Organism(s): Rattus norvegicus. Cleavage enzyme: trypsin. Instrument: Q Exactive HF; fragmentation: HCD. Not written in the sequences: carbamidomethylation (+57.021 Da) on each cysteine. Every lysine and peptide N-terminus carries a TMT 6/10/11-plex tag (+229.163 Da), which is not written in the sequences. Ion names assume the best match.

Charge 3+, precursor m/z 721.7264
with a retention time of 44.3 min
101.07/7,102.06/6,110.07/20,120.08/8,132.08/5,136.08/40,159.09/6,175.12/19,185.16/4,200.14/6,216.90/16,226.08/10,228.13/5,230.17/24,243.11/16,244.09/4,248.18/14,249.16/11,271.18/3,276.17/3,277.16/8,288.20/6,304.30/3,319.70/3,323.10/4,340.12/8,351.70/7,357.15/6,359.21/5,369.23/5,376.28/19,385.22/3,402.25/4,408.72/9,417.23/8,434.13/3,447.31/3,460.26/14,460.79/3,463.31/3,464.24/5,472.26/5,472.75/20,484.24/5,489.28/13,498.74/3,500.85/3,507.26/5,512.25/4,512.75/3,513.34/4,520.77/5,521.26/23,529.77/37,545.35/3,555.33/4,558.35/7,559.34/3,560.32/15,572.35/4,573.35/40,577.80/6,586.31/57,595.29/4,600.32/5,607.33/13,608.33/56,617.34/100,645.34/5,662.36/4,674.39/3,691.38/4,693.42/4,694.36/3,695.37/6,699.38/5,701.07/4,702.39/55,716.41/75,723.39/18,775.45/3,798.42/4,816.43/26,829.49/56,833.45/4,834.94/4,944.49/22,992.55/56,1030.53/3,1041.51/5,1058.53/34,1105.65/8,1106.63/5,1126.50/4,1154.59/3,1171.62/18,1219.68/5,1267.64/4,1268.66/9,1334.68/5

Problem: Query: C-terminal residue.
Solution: R, arginine.

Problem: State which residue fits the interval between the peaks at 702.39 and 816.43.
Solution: The separation is 114.04, consistent with asparagine (N) at residue mass 114.04.

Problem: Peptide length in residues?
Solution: The peptide has 17 residues.

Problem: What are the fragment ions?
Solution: y1 (175.12), y2 (288.20), y3 (402.25), y4 (489.28), y5 (560.32), y6 (617.34), y7 (716.41), y8 (829.49), y9 (992.55), y10 (1105.65), y11 (1219.68), b1 (359.21), b2 (460.26), b3 (573.35), b4 (702.39), b5 (816.43), b6 (944.49), b7 (1058.53), b8 (1171.62), b9 (1334.68), y2-NH3 (271.18), y3-NH3 (385.22), y4-NH3 (472.26), y6-NH3 (600.32), y7-NH3 (699.38), b5-H2O (798.42), b7-NH3 (1041.51), b8-NH3 (1154.59), a3 (545.35), a4 (674.39), internal NL-CO (200.14), internal EN-H2O (226.08), internal NL (228.13), internal NQ (243.11), internal EN (244.09), internal LY-CO (249.16), internal LY (277.16), internal NQN (357.15), immonium Q (101.07), immonium E (102.06), immonium Y (136.08), whole tag (230.17)

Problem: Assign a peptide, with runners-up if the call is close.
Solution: ETLENQNLYLVGASNIR
Confidence: 0.99